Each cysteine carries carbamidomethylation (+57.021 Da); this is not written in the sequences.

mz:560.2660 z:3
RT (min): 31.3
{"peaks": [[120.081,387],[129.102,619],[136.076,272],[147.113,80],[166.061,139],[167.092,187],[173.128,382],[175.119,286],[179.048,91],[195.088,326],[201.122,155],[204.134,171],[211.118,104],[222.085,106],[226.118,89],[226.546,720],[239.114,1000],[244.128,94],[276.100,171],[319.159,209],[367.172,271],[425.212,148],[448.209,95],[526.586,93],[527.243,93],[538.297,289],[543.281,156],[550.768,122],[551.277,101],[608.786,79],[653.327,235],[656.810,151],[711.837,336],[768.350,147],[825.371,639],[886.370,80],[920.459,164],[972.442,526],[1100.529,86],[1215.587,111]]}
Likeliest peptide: THQPDKFGDDLSYR
Chance of being right: 0.99
Modifications: none
Theoretical neutral mass: 1677.7747 Da
Error: +0.9 ppm
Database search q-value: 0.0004
Neutral mass: 1677.776 Da
Labelled peaks:
239.114: b2
825.371: y7
972.442: y8
120.081: imm F
173.128: internal-LS-CO
711.837: y12-H2O 2+
538.297: y4
175.119: y1
136.076: imm Y
367.172: b3
653.327: y5
201.122: internal-LS
656.810: y11 2+
425.212: y3
768.350: y6
550.768: y9 2+
211.118: a2
244.128: internal-DK
226.118: internal-QP
1100.529: y9

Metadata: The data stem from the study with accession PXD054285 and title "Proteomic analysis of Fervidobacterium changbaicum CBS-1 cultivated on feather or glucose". Organism of origin: Fervidobacterium changbaicum. Digestion enzyme: trypsin. The measurements were made on Orbitrap Exploris 480.